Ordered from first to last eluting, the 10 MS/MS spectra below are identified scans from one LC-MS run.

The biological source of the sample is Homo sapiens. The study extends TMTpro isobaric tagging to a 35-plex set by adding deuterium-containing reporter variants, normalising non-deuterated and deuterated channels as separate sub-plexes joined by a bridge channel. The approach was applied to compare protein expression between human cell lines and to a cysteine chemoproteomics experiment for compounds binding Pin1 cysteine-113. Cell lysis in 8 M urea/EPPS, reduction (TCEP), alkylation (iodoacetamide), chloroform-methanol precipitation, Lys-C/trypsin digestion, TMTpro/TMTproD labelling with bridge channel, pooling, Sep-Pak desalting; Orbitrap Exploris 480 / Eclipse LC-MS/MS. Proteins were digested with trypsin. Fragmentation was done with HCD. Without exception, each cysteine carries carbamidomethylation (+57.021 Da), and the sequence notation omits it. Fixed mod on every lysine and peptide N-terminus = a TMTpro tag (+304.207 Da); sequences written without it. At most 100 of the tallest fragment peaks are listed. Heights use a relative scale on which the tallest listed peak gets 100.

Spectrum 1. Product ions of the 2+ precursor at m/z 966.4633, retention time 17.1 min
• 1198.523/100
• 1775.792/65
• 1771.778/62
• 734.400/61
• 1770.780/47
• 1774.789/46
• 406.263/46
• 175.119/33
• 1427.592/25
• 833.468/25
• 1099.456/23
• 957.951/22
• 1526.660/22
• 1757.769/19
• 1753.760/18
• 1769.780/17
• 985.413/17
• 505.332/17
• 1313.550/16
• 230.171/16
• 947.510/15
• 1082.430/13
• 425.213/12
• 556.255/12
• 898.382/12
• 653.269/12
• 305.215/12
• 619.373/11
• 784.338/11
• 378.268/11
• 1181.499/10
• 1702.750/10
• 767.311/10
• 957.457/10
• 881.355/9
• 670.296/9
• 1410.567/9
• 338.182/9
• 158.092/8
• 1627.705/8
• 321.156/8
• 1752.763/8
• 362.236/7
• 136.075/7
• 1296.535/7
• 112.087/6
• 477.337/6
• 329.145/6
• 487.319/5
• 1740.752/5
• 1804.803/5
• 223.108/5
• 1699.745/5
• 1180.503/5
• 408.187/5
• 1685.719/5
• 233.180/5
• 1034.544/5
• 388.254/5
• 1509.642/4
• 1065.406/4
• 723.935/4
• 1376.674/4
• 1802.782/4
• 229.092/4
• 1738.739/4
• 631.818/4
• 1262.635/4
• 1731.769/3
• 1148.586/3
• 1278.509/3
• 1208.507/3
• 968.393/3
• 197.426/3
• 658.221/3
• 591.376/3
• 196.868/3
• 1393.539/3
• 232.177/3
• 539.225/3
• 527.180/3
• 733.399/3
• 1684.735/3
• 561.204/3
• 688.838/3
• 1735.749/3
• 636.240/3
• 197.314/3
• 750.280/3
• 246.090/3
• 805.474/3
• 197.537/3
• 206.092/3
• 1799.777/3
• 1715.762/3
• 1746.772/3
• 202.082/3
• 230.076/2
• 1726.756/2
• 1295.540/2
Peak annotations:
175.119  y1 +R
338.182  y2 +Y
425.213  y3 +S
556.255  y4 +M
670.296  y5 +N
784.338  y6 +N
898.382  y7 +N
985.413  y8 +S
1099.456  y9 +N
1198.523  y10 +V
1313.550  y11 +D
1427.592  y12 +N
1526.660  y13 +V
406.263  b1 +T
505.332  b2 +V
619.373  b3 +N
734.400  b4 +D
833.468  b5 +V
947.510  b6 +N
1034.544  b7 +S
1148.586  b8 +N
1262.635  b9 +N
1376.674  b10 +N
158.092  y1-NH3
321.156  y2-NH3
408.187  y3-NH3
539.225  y4-NH3
653.269  y5-NH3
767.311  y6-NH3
881.355  y7-NH3
968.393  y8-NH3
1082.430  y9-NH3
1181.499  y10-NH3
1295.540  y11-H2O
1296.535  y11-NH3
1410.567  y12-NH3
1509.642  y13-NH3
487.319  b2-H2O
378.268  a1
477.337  a2
591.376  a3
805.474  a5
957.457  parent-H2O^2+
957.951  parent-NH3^2+
202.082  internal-NS
229.092  internal-NN
230.076  internal-ND
246.090  internal-NM
329.145  internal-VND
112.087  imm. R-NH3
136.075  imm. Y
305.215  cleaved tag
Ranking: {"TVNDVNSNNNMSYR": 0.99}

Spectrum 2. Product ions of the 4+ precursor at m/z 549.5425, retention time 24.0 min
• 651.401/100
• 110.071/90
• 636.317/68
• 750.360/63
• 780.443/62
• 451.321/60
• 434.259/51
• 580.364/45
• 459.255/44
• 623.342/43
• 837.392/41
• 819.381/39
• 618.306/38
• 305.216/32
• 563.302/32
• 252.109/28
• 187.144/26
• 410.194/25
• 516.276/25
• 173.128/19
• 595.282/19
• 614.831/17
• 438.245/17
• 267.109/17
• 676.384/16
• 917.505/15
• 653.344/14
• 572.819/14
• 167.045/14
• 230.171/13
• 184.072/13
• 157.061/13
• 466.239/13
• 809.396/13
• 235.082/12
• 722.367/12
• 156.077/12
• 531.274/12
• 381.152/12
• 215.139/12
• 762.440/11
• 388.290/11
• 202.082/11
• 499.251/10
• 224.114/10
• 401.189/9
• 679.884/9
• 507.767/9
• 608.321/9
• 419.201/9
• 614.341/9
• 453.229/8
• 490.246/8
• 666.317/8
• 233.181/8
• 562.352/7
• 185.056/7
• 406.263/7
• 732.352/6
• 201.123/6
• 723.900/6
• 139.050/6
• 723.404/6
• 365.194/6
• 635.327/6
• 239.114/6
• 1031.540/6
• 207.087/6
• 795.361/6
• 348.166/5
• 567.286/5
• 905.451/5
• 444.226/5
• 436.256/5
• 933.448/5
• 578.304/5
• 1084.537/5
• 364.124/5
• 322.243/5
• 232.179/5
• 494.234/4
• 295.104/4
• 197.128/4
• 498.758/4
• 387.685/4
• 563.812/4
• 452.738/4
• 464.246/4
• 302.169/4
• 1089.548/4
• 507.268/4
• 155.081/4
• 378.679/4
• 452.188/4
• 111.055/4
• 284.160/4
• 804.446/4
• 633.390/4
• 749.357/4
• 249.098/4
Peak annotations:
451.321  y1 +K
580.364  y2 +E
651.401  y3 +A
780.443  y4 +E
917.505  y5 +H
459.255  y5^2+
1031.540  y6 +N
516.276  y6^2+
572.819  y7^2+ +L
623.342  y8^2+ +T
679.884  y9^2+ +L
723.404  y10^2+ +S
434.259  b1 +E
636.317  b3 +DS
750.360  b4 +N
837.392  b5 +S
562.352  y2-H2O
633.390  y3-H2O
762.440  y4-H2O
507.268  y6-H2O^2+
507.767  y6-NH3^2+
563.812  y7-H2O^2+
614.341  y8-H2O^2+
614.831  y8-NH3^2+
531.274  b2-H2O
618.306  b3-H2O
732.352  b4-H2O
819.381  b5-H2O
933.448  b6-NH3
406.263  a1
608.321  a3
722.367  a4
809.396  a5
173.128  internal-SL-CO
184.072  internal-SN-H2O
187.144  internal-LT-CO
197.128  internal-LT-H2O
201.123  internal-SL
202.082  internal-SN
215.139  internal-LT
224.114  internal-NH-CO
239.114  internal-HE-CO
249.098  internal-HE-H2O
252.109  internal-NH
267.109  internal-HE
284.160  internal-SLT-H2O
302.169  internal-SLT
365.194  internal-LNH
381.152  internal-NHE
452.188  internal-NHEA
466.239  internal-TLNH
494.234  internal-LNHE
110.071  imm. H
305.216  cleaved tag
723.900  y10^2+ isotope
Ranking: {"EDSNSLTLNHEAEK": 0.99}

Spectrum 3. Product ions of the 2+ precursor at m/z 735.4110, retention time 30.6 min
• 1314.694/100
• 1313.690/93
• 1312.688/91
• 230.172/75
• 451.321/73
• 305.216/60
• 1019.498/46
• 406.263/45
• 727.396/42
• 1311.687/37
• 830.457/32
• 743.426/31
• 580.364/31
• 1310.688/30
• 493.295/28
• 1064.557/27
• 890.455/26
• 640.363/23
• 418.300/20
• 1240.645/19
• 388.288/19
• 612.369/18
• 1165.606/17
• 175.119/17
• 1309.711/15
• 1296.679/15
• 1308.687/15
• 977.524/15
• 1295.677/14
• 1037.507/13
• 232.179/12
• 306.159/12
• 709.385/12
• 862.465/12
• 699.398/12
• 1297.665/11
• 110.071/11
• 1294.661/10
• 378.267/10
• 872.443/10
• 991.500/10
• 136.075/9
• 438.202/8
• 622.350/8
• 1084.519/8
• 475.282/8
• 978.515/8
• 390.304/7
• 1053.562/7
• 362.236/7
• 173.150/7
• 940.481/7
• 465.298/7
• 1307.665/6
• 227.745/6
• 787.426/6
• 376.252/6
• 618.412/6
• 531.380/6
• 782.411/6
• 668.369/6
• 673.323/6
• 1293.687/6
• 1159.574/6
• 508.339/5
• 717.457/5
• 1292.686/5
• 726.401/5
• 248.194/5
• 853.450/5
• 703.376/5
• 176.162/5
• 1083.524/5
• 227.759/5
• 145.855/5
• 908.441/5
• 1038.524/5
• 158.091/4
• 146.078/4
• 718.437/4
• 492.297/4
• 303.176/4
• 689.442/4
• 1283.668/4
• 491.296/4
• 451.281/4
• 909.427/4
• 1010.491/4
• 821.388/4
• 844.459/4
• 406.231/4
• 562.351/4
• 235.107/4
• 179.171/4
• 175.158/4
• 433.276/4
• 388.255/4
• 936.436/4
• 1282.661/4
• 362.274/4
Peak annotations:
451.321  y1 +K
580.364  y2 +E
743.426  y3 +Y
830.457  y4 +S
977.524  y5 +F
1064.557  y6 +S
406.263  b1 +T
493.295  b2 +S
640.363  b3 +F
727.396  b4 +S
890.455  b5 +Y
1019.498  b6 +E
562.351  y2-H2O
475.282  b2-H2O
622.350  b3-H2O
709.385  b4-H2O
872.443  b5-H2O
378.267  a1
465.298  a2
612.369  a3
699.398  a4
862.465  a5
991.500  a6
726.401  parent-H2O^2+
136.075  imm. Y
305.216  cleaved tag
Ranking: {"TSFSYEK": 0.99}

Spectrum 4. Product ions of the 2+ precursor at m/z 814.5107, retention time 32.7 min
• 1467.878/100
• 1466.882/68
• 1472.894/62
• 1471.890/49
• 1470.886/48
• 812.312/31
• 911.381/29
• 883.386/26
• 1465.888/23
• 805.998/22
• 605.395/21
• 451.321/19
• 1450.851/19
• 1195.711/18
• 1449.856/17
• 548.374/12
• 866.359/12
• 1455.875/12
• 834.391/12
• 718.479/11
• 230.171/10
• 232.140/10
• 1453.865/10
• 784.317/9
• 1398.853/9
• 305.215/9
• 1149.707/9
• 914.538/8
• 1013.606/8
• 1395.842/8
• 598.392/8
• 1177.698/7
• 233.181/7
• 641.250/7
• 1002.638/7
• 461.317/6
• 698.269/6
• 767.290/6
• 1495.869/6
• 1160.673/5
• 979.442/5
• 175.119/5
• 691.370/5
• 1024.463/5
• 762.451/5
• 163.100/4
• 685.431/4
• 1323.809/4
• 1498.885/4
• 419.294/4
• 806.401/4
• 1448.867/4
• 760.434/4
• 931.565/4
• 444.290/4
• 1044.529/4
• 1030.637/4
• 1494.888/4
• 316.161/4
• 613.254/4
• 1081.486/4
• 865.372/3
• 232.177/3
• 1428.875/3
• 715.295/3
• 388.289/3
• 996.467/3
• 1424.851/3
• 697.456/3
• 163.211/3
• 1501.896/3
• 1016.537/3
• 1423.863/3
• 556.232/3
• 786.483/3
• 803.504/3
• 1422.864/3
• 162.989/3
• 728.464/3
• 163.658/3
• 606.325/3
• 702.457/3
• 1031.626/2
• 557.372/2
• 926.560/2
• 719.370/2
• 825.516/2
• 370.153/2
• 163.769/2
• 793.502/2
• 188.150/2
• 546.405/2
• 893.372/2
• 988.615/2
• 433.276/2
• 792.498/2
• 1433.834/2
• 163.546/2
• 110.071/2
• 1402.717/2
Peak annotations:
451.321  y1 +K
598.392  y2 +F
697.456  y3 +V
825.516  y4 +Q
926.560  y5 +T
461.317  b1 +R
702.457  b3 +LQ
803.504  b4 +T
931.565  b5 +Q
1030.637  b6 +V
1177.698  b7 +F
1149.707  y7-H2O
557.372  b2-NH3
685.431  b3-NH3
786.483  b4-NH3
914.538  b5-NH3
1013.606  b6-NH3
1160.673  b7-NH3
546.405  a2
1002.638  a6
805.998  parent-NH3^2+
305.215  cleaved tag
Ranking: {"RLQTQVFK": 0.90}

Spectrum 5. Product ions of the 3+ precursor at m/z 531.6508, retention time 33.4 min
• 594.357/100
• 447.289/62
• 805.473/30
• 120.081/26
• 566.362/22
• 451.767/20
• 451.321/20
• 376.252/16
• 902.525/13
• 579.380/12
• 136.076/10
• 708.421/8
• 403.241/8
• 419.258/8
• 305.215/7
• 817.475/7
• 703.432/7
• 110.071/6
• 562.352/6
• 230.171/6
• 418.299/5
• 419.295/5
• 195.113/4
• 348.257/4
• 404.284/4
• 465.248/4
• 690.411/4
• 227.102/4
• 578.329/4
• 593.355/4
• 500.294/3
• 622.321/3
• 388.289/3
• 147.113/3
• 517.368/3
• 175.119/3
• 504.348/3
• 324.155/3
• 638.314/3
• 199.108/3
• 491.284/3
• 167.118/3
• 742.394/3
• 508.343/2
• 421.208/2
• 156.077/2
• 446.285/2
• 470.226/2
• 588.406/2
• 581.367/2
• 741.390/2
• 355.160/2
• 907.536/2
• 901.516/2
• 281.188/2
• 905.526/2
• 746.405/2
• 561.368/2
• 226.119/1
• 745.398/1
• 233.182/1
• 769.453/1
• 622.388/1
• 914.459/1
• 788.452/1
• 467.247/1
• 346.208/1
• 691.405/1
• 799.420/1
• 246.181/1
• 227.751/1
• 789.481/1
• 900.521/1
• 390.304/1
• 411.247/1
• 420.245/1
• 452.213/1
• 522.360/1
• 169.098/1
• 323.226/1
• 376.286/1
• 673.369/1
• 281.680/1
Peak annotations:
451.321  y1 +K
579.380  y2 +Q
708.421  y3 +E
805.473  y4 +P
403.241  y4^2+
902.525  y5 +P
451.767  y5^2+
500.294  y6^2+ +P
376.252  b1 +A
447.289  b2 +A
594.357  b3 +F
691.405  b4 +P
561.368  y2-H2O
562.352  y2-NH3
281.680  y2-NH3^2+
690.411  y3-H2O
491.284  y6-H2O^2+
348.257  a1
419.295  a2
566.362  a3
167.118  internal-PP-CO
195.113  internal-PP
199.108  internal-PE-CO
227.102  internal-PE
324.155  internal-PPE
355.160  internal-PEQ
421.208  internal-PPPE
452.213  internal-PPEQ
120.081  imm. F
305.215  cleaved tag
Ranking: {"AAFPPPEQK": 0.99}

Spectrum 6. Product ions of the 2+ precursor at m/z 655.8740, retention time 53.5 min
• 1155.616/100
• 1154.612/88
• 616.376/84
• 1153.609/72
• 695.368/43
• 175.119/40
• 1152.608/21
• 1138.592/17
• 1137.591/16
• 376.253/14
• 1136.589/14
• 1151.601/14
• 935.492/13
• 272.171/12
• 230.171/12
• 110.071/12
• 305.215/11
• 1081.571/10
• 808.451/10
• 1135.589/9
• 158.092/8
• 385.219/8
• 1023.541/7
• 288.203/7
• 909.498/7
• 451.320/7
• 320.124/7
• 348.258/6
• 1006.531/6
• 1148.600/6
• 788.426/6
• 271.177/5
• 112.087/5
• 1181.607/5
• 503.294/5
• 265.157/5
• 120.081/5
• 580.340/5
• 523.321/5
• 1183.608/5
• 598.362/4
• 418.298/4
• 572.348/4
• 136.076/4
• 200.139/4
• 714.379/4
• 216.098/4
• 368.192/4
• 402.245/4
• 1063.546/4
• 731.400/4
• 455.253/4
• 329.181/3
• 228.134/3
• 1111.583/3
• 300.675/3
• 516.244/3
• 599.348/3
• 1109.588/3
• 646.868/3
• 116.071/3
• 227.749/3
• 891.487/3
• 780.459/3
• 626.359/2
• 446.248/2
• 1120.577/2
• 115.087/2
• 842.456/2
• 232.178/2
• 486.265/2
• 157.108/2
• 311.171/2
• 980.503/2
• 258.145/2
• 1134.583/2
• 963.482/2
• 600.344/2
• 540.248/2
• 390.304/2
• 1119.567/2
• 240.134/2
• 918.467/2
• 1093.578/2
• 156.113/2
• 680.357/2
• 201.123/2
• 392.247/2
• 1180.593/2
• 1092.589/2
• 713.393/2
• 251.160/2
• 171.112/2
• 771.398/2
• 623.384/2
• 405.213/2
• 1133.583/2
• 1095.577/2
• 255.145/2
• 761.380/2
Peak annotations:
175.119  y1 +R
288.203  y2 +L
402.245  y3 +N
503.294  y4 +T
616.376  y5 +L
731.400  y6 +D
788.426  y7 +G
935.492  y8 +F
376.253  b1 +A
523.321  b2 +F
580.340  b3 +G
695.368  b4 +D
808.451  b5 +L
909.498  b6 +T
1023.541  b7 +N
157.108  y1-H2O
158.092  y1-NH3
271.177  y2-NH3
385.219  y3-NH3
486.265  y4-NH3
598.362  y5-H2O
599.348  y5-NH3
713.393  y6-H2O
714.379  y6-NH3
771.398  y7-NH3
918.467  y8-NH3
891.487  b6-H2O
348.258  a1
780.459  a5
646.868  parent-H2O^2+
311.171  internal-LTN-H2O
320.124  internal-FGD
329.181  internal-LTN
112.087  imm. R-NH3
120.081  imm. F
305.215  cleaved tag
Ranking: {"AFGDLTNLR": 0.99}

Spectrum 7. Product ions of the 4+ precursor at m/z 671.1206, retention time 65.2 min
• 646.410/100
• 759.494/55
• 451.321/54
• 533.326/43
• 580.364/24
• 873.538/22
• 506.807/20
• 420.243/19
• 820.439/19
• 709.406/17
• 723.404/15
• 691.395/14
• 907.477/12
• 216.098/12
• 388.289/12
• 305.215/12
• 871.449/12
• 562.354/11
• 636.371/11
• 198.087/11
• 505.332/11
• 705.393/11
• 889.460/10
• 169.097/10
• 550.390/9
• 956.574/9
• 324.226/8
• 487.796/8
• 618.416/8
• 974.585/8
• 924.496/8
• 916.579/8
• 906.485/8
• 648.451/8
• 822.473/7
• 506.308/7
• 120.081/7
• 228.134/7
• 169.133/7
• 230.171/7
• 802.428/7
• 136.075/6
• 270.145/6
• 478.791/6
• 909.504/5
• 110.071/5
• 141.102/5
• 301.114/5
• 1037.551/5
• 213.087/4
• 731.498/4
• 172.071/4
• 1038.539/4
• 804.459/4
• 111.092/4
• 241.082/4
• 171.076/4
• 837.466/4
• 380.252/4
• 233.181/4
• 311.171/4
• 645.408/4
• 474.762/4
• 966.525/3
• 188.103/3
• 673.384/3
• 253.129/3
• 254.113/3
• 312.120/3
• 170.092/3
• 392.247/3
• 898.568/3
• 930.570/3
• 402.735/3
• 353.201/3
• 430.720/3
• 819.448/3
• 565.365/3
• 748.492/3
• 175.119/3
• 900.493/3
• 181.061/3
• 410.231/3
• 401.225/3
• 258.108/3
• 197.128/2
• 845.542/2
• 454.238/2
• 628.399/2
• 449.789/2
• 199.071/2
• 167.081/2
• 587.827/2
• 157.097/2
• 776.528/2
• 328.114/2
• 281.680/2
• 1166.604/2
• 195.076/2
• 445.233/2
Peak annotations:
451.321  y1 +K
550.390  y2 +V
324.226  y3^2+ +P
748.492  y4 +T
916.579  y6 +PA
392.247  b1 +S
505.332  b2 +L
636.371  b3 +M
723.404  b4 +S
822.473  b5 +V
909.504  b6 +S
966.525  b7 +G
1166.604  b9 +AE
898.568  y6-H2O
449.789  y6-H2O^2+
705.393  b4-H2O
804.459  b5-H2O
305.215  cleaved tag
Ranking: {"SLMSVSGAETVNGEVPATPVK": 0.99}

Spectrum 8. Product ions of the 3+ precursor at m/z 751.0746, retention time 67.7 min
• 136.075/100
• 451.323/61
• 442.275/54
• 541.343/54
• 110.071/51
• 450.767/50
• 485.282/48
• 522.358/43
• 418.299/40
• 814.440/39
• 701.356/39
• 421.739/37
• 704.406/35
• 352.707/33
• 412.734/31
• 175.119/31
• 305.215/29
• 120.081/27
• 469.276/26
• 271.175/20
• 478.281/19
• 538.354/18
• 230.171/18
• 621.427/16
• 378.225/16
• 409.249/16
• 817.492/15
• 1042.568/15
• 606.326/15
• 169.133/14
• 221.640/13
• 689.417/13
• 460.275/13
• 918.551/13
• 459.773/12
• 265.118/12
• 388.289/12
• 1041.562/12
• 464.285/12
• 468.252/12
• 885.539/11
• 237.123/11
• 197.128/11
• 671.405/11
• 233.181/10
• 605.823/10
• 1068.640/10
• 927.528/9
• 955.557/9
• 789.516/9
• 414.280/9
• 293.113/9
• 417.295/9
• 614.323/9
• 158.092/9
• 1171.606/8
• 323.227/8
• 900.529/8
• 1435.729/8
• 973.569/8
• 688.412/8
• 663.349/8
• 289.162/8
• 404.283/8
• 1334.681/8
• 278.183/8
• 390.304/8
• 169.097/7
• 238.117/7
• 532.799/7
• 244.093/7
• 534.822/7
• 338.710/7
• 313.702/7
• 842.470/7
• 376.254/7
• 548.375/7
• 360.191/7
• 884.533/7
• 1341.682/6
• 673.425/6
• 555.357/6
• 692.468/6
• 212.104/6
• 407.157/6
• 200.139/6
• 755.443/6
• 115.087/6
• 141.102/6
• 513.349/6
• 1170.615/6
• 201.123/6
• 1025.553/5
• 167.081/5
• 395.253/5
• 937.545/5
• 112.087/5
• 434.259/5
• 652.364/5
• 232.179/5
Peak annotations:
175.119  y1 +R
289.162  y3 +GG
485.282  y5 +PV
614.323  y6 +E
701.356  y7 +S
814.440  y8 +L
927.528  y9 +L
1041.562  y10 +N
1170.615  y11 +E
442.275  b1 +H
221.640  b1^2+
541.343  b2 +V
271.175  b2^2+
704.406  b3 +Y
352.707  b3^2+
817.492  b4 +L
409.249  b4^2+
459.773  b5^2+ +T
605.823  b7^2+ +YE
158.092  y1-NH3
468.252  y5-NH3
900.529  b5-H2O
450.767  b5-H2O^2+
414.280  a1
513.349  a2
169.133  internal-PV-CO
197.128  internal-PV
201.123  internal-LS
237.123  internal-TY-CO
244.093  internal-EN
265.118  internal-TY
293.113  internal-YE
407.157  internal-YEN
110.071  imm. H
112.087  imm. R-NH3
136.075  imm. Y
305.215  cleaved tag
460.275  b5^2+ isotope
606.326  b7^2+ isotope
1042.568  y10 isotope
Ranking: {"HVYLTYENLLSEPVGGR": 0.99}

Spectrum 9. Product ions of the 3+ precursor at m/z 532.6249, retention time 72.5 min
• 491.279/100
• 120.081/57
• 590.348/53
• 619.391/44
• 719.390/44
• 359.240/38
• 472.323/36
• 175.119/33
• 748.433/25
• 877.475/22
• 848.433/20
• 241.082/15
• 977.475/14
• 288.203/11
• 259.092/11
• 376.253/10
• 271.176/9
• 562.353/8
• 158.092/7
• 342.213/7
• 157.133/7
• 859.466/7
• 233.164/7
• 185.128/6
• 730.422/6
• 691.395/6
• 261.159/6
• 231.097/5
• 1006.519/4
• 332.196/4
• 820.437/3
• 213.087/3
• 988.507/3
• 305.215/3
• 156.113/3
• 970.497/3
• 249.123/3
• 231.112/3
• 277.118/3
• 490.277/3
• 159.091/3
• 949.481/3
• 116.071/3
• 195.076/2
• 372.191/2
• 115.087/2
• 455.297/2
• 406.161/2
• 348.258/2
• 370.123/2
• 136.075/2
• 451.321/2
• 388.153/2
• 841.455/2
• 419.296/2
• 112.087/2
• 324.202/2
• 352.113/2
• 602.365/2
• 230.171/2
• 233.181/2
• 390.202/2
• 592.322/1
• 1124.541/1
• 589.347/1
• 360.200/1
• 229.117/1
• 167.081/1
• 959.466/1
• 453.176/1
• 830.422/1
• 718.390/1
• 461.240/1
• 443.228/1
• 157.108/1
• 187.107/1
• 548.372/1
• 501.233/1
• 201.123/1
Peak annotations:
175.119  y1 +R
288.203  y2 +L
359.240  y3 +A
472.323  y4 +L
619.391  y5 +F
748.433  y6 +E
877.475  y7 +E
1006.519  y8 +E
376.253  b1 +A
491.279  b2 +D
590.348  b3 +V
719.390  b4 +E
848.433  b5 +E
977.475  b6 +E
1124.541  b7 +F
157.108  y1-H2O
158.092  y1-NH3
271.176  y2-NH3
342.213  y3-NH3
455.297  y4-NH3
602.365  y5-NH3
730.422  y6-H2O
859.466  y7-H2O
988.507  y8-H2O
830.422  b5-H2O
959.466  b6-H2O
348.258  a1
562.353  a3
691.395  a4
820.437  a5
949.481  a6
157.133  internal-LA-CO
185.128  internal-LA
201.123  internal-VE-CO
229.117  internal-VE
231.097  internal-EE-CO
233.164  internal-FL-CO
241.082  internal-EE-H2O
249.123  internal-EF-CO
259.092  internal-EE
261.159  internal-FL
277.118  internal-EF
332.196  internal-FLA
372.191  internal-EFL-H2O
388.153  internal-EEF-H2O
390.202  internal-EFL
406.161  internal-EEF
461.240  internal-EFLA
112.087  imm. R-NH3
120.081  imm. F
305.215  cleaved tag
Ranking: {"ADVEEEFLALR": 0.99}

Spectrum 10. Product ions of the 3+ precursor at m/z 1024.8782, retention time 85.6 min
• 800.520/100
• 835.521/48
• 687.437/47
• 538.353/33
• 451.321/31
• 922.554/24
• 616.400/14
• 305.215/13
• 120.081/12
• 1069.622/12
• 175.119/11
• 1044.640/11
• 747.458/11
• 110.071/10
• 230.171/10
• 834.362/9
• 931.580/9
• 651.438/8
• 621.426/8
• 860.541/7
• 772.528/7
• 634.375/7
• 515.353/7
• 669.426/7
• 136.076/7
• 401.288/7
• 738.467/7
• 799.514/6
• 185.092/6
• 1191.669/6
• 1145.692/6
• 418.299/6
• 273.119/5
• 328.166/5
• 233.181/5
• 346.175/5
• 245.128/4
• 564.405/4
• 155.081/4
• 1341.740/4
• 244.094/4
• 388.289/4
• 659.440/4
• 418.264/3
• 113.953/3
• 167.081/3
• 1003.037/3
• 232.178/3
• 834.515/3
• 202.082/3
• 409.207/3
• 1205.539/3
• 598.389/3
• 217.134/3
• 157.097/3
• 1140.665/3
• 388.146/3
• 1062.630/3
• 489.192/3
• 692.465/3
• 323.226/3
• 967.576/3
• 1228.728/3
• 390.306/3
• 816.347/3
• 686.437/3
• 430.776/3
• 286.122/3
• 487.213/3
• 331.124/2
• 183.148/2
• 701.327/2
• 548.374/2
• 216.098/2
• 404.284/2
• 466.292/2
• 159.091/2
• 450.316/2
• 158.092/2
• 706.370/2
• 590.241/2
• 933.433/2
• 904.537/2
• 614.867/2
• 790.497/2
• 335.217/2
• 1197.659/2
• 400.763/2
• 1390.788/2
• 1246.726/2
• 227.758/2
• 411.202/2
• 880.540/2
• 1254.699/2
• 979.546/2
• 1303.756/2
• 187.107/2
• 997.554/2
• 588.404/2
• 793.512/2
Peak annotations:
451.321  y1 +K
564.405  y2 +L
621.426  y3 +G
692.465  y4 +A
793.512  y5 +T
880.540  y6 +S
967.576  y7 +S
1197.659  y9 +TE
634.375  b3 +TLD
747.458  b4 +L
860.541  b5 +L
931.580  b6 +A
1062.630  b7 +M
1191.669  b8 +E
305.215  cleaved tag
Ranking: {"TLDLLAMEPGMVNGETESSTAGLK": 0.90}